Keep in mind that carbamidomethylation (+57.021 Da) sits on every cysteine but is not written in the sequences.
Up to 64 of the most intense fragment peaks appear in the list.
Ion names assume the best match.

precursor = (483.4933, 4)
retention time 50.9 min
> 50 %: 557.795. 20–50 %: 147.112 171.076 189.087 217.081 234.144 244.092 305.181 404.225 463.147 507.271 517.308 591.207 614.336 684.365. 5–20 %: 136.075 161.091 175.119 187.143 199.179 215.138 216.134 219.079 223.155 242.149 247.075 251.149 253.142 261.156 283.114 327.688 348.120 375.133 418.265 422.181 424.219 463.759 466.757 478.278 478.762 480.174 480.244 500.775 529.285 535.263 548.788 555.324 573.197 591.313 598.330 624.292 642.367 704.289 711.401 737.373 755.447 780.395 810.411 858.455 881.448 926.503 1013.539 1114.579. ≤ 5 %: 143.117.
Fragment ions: 147.112 (y1+ +K); 234.144 (y2+ +S); 305.181 (y3+ +A); 418.265 (y4+ +L); 555.324 (y5+ +H); 684.365 (y6+ +E); 926.503 (y7+ +K[GG]); 463.759 (y7++); 1013.539 (y8+ +S); 507.271 (y8++); 1114.579 (y9+ +T); 557.795 (y9++); 614.336 (y10++ +I); 217.081 (b2+ +TD); 348.120 (b3+ +M); 463.147 (b4+ +D); 591.207 (b5+ +Q); 704.289 (b6+ +I); 624.292 (b10++); 216.134 (y2-H2O+); 548.788 (y9-H2O++); 573.197 (b5-H2O+); 189.087 (a2+); 187.143 (IT-CO internal); 215.138 (IT internal); 219.079 (DM-CO internal); 242.149 (QI internal); 244.092 (DQ internal); 247.075 (DM internal); 375.133 (MDQ internal)
Match: TDMDQIITSK[GG]EHLASK
Confidence in the match: firm
Elemental formula: C80H135N23O30S
Theoretical neutral mass: 1929.9466 Da
Cleavages seen: 14 of 15
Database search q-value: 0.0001
Probably mixed in: HLQVIFGHLAASR [z=3] - 175.119 (y1+); 251.149 (b2+); 404.225 (y4+); 478.278 (b4+); 517.308 (y5+); 858.455 (y8+)

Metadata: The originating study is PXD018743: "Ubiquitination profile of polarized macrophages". Sample species: Mus musculus. Sample conditions: material: macrophages; treatment: lipopolysaccharide; extract: K-ε-GG ubiquitin remnant peptide enrichment. Peptides were generated by digestion with trypsin. The instrument in this experiment was Q Exactive; ions were fragmented by HCD.